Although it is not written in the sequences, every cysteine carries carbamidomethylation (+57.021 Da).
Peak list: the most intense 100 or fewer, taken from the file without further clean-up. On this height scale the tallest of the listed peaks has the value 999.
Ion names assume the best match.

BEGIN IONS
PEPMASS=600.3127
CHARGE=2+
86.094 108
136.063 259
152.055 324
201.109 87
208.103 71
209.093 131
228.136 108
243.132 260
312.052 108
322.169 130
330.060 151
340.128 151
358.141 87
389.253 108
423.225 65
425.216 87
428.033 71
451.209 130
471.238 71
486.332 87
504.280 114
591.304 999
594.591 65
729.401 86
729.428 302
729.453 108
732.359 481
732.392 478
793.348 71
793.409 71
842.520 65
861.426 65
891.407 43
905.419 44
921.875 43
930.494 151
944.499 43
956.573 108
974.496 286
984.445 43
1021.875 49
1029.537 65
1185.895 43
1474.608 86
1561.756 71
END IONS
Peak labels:
- 86.094: immonium L/I
- 209.093: b2-NH3
- 389.253: y3
- 504.280: y4
- 591.304: prec-H2O^2+
- 732.359: y6
- 793.348: b7-H2O
- 861.426: y7
- 974.496: y8
Suggested sequence: QPLEPMDITR, 0.99
Modifications: none
Molecular formula: C51H86N14O17S
Calculated monoisotopic mass: 1198.6016 Da
Mass error: +7.7 ppm
Explained intensity: 36%
Bonds covered: 5 of 9
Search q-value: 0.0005
Source protein: Aldehyde reductase YahK (yahK, P75691)
Protein positions: 13-22
Species: Escherichia coli
Neutral mass: 1198.611 Da
Order not fixed by the main ion series: Q1-P2, P5-M6, I8-R10

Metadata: The biological source of the sample is Escherichia coli. Conditions of this sample: extract: phosphopeptide enrichment. Protease: trypsin. What were the spectra measured on? TripleTOF 5600.